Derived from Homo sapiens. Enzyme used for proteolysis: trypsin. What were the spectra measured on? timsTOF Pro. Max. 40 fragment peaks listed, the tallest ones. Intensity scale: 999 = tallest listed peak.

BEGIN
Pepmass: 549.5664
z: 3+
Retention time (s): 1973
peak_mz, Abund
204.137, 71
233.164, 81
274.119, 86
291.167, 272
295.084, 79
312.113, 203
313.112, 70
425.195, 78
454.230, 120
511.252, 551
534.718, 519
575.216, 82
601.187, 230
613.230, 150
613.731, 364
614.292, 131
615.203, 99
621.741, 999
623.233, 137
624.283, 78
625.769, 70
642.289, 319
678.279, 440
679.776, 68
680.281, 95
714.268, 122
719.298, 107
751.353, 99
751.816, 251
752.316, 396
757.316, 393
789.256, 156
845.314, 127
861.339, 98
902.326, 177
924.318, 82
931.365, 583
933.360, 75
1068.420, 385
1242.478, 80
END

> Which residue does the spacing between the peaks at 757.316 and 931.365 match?
The two peaks differ by 174.049; this matches cysteine (C) with propionamide, residue mass 174.046.

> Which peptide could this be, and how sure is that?
GSFIC[Propionamide]HC[Propionamide]DMGYSGK [0.99]

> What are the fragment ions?
  204.137 y2
  274.119 b3-18
  291.167 y3
  312.113 C[Propionamide]H internal
  425.195 IC[Propionamide]H internal
  454.230 y4
  511.252 y5
  534.718 y9^2
  601.187 C[Propionamide]HC[Propionamide]D internal
  613.230 y10-17^2
  621.741 y10^2
  624.283 y6-18
  642.289 y6
  678.279 y11^2
  751.816 y12^2
  752.316 y12^2 iso1
  757.316 y7
  931.365 y8
  1068.420 y9
  1242.478 y10

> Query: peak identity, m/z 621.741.
The ion y10^2 accounts for m/z 621.741: the last 10 residues (CHCDMGYSGK), charge 2+.

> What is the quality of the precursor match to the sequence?
Calc. m/z 549.5635, error +5.2 ppm.